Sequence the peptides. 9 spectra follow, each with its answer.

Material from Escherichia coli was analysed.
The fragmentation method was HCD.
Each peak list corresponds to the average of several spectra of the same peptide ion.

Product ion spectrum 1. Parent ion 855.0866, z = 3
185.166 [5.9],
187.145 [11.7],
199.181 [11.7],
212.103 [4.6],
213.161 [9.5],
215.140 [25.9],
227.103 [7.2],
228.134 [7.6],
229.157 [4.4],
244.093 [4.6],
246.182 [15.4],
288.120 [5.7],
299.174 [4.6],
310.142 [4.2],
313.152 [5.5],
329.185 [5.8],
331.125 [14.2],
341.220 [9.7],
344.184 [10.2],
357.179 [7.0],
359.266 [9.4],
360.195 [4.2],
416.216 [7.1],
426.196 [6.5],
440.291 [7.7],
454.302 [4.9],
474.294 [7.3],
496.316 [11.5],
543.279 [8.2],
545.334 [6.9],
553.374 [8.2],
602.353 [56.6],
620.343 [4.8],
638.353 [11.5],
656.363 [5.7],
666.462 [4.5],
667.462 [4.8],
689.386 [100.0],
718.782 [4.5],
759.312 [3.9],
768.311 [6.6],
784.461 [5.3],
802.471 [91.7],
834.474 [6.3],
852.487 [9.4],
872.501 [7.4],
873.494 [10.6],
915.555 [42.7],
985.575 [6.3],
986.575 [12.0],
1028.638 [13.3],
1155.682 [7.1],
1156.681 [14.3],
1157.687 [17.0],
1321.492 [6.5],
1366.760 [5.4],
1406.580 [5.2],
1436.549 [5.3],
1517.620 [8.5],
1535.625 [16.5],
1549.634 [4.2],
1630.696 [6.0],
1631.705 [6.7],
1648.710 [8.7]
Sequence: TICAGNVVTGEM(+15.99)C(-18.01)EELILSGADIVK [90%]
Modifications: oxidation on M12 and dehydration on C13
Chemical formula: C108H183N27O38S3
Calculated monoisotopic mass: 2562.2379 Da
Bond coverage: 11 of 24
Residues whose order the peaks leave open: T1-I2, C3-E14, V24-K25
Annotation:
ion	m/z
int(IV-CO)	185.166
a2+	187.145
int(IV)	213.161
b2+	215.140
y2-NH3+	229.157
int(GAD)	244.093
y2+	246.182
int(TGE)	288.120
int(LSGA)	329.185
int(SGAD)	331.125
int(GADI)	357.179
y3+	359.266
y4+	474.294
y5+	545.334
y6+	602.353
y7+	689.386
y8-H2O+	784.461
y8+	802.471
y9+	915.555
y10+	1028.638
y11+	1157.687
b14+	1406.580
b15-H2O+	1517.620
b15+	1535.625
b16-H2O+	1630.696
b16-H2O+ 13C	1631.705
b16+	1648.710

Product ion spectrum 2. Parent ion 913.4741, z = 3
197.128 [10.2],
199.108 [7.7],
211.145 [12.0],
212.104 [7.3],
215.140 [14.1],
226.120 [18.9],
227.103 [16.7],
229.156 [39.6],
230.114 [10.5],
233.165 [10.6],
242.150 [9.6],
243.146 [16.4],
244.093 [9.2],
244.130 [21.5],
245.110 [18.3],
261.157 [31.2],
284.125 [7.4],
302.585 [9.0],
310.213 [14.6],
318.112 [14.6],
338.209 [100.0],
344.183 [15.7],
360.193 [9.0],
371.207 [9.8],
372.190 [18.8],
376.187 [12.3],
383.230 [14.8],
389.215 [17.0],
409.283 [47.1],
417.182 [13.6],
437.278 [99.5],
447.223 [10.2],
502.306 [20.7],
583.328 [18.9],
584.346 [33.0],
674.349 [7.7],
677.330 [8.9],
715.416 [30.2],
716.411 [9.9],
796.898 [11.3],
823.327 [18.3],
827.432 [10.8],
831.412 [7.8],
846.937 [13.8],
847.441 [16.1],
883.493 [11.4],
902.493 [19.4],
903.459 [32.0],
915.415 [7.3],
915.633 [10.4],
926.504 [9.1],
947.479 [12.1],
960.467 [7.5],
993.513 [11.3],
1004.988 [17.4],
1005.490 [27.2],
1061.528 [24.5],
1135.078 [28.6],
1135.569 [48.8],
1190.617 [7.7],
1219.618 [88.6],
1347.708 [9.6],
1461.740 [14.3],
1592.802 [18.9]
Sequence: QILVFLDAM(+15.99)VMNKPEFMGGVIQNK [85%]
Modifications: oxidation on M9
Chemical formula: C123H200N30O34S3
Calculated monoisotopic mass: 2737.4005 Da
Bond coverage: 10 of 23
Residues whose order the peaks leave open: Q1-I2, L3-V10, P14-E15, F16-M17, G18-V20, N23-K24
Annotation:
ion	m/z
int(PE-CO)	199.108
int(PE)	227.103
b2+	242.150
y4-NH3++	243.146
y2-NH3+	244.130
y2+	261.157
b3-NH3+	338.209
y3-H2O+	371.207
y3-NH3+	372.190
int(FLD)	376.187
y3+	389.215
b4-NH3+	437.278
int(FLDA)	447.223
y4+	502.306
b5-NH3+	584.346
y12++	674.349
y7+	715.416
y7+ 13C	716.411
y14++	796.898
b8-NH3+	883.493
y9+	993.513
y11+	1219.618
y12+	1347.708
y13+	1461.740
y14+	1592.802

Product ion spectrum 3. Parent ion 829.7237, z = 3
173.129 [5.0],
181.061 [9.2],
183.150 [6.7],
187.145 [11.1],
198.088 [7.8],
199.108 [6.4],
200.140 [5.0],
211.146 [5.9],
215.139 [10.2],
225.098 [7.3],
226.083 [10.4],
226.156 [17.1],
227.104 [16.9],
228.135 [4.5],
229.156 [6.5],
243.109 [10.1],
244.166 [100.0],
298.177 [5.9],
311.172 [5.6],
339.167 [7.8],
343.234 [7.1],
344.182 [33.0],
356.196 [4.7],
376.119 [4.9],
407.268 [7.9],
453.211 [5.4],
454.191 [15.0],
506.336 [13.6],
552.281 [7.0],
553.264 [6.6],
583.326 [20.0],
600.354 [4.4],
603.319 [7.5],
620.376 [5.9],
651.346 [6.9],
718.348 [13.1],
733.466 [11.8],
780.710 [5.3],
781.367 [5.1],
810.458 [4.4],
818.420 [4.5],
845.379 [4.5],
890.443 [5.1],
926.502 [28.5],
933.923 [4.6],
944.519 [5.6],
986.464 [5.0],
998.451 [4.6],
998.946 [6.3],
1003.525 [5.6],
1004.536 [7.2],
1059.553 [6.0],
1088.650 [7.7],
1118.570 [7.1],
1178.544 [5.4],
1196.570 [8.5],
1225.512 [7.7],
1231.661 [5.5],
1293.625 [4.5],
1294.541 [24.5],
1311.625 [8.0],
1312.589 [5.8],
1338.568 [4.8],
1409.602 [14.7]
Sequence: QNLDVVHTIC(+305.07)DLLDEMVPK [90%]
Modifications: glutathionylation on C10
Chemical formula: C104H171N27O37S3
Calculated monoisotopic mass: 2486.1491 Da
Bond coverage: 8 of 18
Residues whose order the peaks leave open: Q1-N2, D4-C10, E15-M16, P18-K19
Annotation:
ion	m/z
int(TI-CO)	187.145
int(NL-CO)	200.140
int(TI)	215.139
b2-H2O+	225.098
b2-NH3+	226.083
y2-H2O+	226.156
int(NL)	228.135
b2+	243.109
y2+	244.166
b3-NH3+	339.167
y3+	343.234
b3+	356.196
int(DEM)	376.119
b4-H2O+	453.211
b4-NH3+	454.191
b5-H2O+	552.281
b5-NH3+	553.264
y5+	603.319
b6-H2O+	651.346
y6+	718.348
b8-NH3+	890.443
y8-H2O+	926.502
b14-H2O++	933.923
y8+	944.519
b15-H2O++	998.451
b15-NH3++	998.946
b9-NH3+	1003.525
y9+	1059.553

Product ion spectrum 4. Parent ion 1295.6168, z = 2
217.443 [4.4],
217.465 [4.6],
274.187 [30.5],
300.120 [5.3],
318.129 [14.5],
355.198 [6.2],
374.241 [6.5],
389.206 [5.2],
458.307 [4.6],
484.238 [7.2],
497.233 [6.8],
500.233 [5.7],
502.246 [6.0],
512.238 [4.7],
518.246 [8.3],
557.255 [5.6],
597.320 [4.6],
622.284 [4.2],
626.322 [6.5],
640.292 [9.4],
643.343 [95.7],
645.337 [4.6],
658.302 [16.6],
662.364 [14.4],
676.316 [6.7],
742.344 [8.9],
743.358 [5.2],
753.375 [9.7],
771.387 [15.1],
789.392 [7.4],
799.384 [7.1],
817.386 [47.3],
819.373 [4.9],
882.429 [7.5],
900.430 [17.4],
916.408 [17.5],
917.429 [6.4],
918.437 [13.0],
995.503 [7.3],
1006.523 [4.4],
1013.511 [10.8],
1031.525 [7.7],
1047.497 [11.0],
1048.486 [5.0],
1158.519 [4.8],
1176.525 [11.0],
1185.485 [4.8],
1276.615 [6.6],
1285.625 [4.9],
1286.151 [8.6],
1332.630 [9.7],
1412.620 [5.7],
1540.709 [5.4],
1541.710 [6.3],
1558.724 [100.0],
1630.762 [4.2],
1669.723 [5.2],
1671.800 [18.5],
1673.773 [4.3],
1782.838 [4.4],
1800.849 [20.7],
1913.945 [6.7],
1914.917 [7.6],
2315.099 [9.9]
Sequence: TTDVTGTIELPEGVEMVM(+43.99)PGDNIK [90%]
Modifications: carboxylation on M18
Chemical formula: C109H180N26O42S2
Calculated monoisotopic mass: 2589.2190 Da
Bond coverage: 11 of 23
Residues whose order the peaks leave open: T1-D3, V4-T5, G6-T7, P11-G13, V14-E15, V17-M18, P19-D21, N22-K24
Annotation:
ion	m/z
b3-H2O+	300.120
b3+	318.129
y3+	374.241
int(PGDNI)	497.233
b5-H2O+	500.233
int(PEGVE)	512.238
b5+	518.246
b6-H2O+	557.255
y6-NH3+	626.322
y6+	643.343
b7-H2O+	658.302
b7+	676.316
b8-H2O+	771.387
b8+	789.392
b9-H2O+	900.430
y8+	917.429
b9+	918.437
b10-H2O+	1013.511
b10+	1031.525
y9+	1048.486
y11+	1276.615
y14-H2O+	1541.710
b16+	1673.773
y17+	1914.917

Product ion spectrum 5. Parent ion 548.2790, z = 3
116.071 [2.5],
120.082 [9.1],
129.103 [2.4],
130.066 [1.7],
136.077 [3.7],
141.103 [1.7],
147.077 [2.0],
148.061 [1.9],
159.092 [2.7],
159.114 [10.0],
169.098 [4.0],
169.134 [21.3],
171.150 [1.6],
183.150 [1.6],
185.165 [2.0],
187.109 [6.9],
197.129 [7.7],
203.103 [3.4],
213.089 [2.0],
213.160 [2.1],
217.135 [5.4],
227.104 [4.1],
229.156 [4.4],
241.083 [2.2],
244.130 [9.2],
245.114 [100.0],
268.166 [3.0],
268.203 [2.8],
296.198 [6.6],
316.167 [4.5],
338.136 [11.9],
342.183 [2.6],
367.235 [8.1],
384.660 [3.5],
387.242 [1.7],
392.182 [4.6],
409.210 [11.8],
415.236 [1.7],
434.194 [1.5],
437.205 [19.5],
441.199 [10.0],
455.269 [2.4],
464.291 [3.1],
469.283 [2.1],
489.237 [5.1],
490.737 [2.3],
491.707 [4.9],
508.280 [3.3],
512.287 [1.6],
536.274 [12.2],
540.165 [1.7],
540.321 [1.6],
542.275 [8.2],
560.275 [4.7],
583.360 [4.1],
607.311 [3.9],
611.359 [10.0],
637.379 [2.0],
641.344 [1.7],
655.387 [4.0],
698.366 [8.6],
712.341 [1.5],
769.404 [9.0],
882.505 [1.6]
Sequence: S(+15.99)VDVGTWIAGVGYRF [90%]
Modifications: oxidation on S1
Chemical formula: C76H111N19O22
Calculated monoisotopic mass: 1641.8151 Da
Bond coverage: 5 of 14
Residues whose order the peaks leave open: S1-V2, D3-I8, G12-F15
Annotation:
ion	m/z
imm. F	120.082
imm. Y	136.077
imm. W	159.092
b2+	203.103
y4+	542.275
y5+	641.344
y6+	698.366
y7+	769.404

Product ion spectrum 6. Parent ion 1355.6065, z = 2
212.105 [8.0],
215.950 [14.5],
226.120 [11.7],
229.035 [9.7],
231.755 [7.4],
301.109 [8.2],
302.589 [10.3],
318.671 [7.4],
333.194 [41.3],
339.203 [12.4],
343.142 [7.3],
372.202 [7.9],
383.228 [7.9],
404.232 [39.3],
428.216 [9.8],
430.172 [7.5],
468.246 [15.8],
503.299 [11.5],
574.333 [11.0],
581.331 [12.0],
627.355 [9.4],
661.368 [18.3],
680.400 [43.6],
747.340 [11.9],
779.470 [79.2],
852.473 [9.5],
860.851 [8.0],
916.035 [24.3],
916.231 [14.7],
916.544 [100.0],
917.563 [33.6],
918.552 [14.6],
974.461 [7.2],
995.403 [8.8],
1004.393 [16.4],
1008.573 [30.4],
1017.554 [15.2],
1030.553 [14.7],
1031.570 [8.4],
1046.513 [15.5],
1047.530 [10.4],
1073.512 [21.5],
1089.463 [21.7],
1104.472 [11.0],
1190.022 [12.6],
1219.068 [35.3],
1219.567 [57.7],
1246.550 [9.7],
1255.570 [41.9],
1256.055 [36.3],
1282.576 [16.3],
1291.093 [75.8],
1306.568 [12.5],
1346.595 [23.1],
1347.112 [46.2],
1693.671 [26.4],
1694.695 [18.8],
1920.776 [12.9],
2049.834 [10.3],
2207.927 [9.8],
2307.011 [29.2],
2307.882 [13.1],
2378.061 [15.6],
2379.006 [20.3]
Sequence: VTPNMSTWRPC(+305.07)DQVESAVAWK [99%]
Modifications: glutathionylation on C11
Chemical formula: C115H176N32O38S3
Calculated monoisotopic mass: 2709.1985 Da
Bond coverage: 10 of 20
Residues whose order the peaks leave open: V1-T2, P3-R9, P10-D12, Q13-V14
Annotation:
ion	m/z
y2+	333.194
int(PNM)	343.142
y3+	404.232
int(PNMS)	430.172
y4+	503.299
y5+	574.333
y6+	661.368
y9+	1017.554
b9+	1073.512
b17++	1104.472
y19-H2O++	1246.550
y19++	1255.570
y19++ 13C	1256.055
b20++	1282.576
precursor-H2O++	1346.595
precursor-NH3++	1347.112
b12+	1693.671
b12+ 13C	1694.695
b14+	1920.776
b15+	2049.834
b17+	2207.927
b18+	2307.011
b19+	2378.061

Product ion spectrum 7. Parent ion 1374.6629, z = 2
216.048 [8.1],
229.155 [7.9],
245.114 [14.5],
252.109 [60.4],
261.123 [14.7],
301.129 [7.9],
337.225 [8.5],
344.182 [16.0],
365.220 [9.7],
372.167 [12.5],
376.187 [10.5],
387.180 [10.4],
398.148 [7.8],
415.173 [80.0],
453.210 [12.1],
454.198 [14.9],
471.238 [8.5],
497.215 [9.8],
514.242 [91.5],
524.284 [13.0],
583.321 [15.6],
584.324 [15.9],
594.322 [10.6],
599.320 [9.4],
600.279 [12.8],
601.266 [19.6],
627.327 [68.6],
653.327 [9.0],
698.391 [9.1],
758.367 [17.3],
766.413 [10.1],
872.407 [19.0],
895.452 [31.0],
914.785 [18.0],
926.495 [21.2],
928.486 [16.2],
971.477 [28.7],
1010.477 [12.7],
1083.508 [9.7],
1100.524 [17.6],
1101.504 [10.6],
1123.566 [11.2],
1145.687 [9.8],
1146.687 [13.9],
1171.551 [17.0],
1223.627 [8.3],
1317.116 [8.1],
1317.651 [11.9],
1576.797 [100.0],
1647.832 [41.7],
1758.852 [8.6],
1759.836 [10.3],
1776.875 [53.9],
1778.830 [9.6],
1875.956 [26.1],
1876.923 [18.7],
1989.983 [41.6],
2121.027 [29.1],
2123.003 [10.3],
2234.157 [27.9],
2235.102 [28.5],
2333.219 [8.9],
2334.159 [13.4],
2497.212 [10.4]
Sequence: AHYVLM(+43.99)NVEAPQEVIDELETTFR [99%]
Modifications: carboxylation on M6
Chemical formula: C121H186N30O41S
Calculated monoisotopic mass: 2747.3112 Da
Bond coverage: 14 of 22
Residues whose order the peaks leave open: A1-Y3, P11-V14, T20-R23
Annotation:
ion	m/z
int(LET)	344.182
b3+	372.167
b4+	471.238
y4+	524.284
b5+	584.324
y5+	653.327
y6+	766.413
y7+	895.452
y8+	1010.477
b9-H2O+	1083.508
b9+	1101.504
y9+	1123.566
y13+	1576.797
y14+	1647.832
y15-H2O+	1758.852
y15-NH3+	1759.836
y15+	1776.875
y16+	1875.956
y17+	1989.983

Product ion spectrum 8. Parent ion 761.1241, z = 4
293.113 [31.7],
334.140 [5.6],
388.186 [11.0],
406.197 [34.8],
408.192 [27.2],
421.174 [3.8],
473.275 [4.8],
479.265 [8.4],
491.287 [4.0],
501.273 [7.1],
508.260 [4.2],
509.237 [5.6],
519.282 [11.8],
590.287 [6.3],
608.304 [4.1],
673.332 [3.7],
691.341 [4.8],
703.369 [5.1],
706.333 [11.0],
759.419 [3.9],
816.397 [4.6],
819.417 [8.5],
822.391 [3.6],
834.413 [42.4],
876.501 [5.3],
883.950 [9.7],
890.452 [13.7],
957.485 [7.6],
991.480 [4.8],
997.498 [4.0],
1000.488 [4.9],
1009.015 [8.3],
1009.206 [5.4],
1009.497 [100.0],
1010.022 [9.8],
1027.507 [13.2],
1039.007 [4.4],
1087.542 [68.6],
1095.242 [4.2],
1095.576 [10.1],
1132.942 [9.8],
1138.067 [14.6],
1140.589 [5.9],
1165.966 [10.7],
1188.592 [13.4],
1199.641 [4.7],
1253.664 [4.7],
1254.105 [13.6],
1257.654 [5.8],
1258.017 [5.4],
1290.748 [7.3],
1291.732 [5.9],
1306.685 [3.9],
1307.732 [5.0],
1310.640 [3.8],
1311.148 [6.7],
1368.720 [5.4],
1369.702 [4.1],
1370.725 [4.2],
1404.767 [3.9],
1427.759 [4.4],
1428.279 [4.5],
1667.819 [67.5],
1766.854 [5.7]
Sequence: EYLIM(+15.99)TTPYFVPSDDLLHAIC(+57.02)TAAQR [99%]
Modifications: oxidation on M5 and carbamidomethylation on C21
Chemical formula: C136H209N33O42S2
Calculated monoisotopic mass: 3040.4674 Da
Bond coverage: 17 of 25
Residues whose order the peaks leave open: E1-Y2, P12-D14, C21-R26
Annotation:
ion	m/z
b2+	293.113
b3-H2O+	388.186
b3+	406.197
int(PYF)	408.192
int(DLLH)	479.265
a4+	491.287
b4-H2O+	501.273
int(TPYF)	509.237
b4+	519.282
int(PYFVPS)	691.341
b6-CH4SO+	703.369
y6+	706.333
y7+	819.417
y15++	834.413
y16++	883.950
y8+	890.452
y17++	957.485
y9-H2O+	1009.497
y9+	1027.507
y18++	1039.007
y19++	1087.542
y20++	1138.067
y10+	1140.589
y21++	1188.592
y11+	1253.664
y12+	1368.720
y12+ 13C	1369.702
y12+ 13C2	1370.725
y15+	1667.819

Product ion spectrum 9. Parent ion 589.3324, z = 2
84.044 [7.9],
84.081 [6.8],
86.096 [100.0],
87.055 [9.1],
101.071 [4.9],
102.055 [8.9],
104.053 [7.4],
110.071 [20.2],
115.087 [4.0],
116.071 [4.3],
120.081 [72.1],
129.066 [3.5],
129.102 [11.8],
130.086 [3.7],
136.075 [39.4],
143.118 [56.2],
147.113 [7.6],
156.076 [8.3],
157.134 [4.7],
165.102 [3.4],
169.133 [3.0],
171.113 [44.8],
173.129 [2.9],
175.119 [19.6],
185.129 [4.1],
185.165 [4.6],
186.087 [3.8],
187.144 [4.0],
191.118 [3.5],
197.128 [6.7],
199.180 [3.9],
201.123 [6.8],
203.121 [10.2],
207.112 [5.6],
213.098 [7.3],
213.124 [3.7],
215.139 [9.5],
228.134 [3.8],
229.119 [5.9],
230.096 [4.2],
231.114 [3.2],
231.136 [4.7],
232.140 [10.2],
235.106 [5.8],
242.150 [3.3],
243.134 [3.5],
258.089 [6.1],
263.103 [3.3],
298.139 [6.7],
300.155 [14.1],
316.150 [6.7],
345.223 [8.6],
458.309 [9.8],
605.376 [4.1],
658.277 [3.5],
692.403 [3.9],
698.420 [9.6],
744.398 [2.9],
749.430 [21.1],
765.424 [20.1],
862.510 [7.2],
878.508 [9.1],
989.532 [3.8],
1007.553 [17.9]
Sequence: AVEI(+15.99)GSFLLGR [99%]
Modifications: oxidation on I4
Chemical formula: C53H88N14O16
Calculated monoisotopic mass: 1176.6503 Da
Bond coverage: 9 of 10
Residues whose order the peaks leave open: A1-V2
Annotation:
ion	m/z
imm. E-H2O	84.044
imm. L/I	86.096
imm. E	102.055
imm. F	120.081
a2+	143.118
b2+	171.113
y1+	175.119
int(VE-CO)	201.123
int(SF-CO)	207.112
int(VE)	229.119
y2+	232.140
int(SF)	235.106
int(EI(+15.99)G-H2O)	298.139
b3+	300.155
int(EI(+15.99)G)	316.150
y3+	345.223
y4+	458.309
y5+	605.376
y6+	692.403
y7+	749.430
y8+	878.508
y9-H2O+	989.532
y9+	1007.553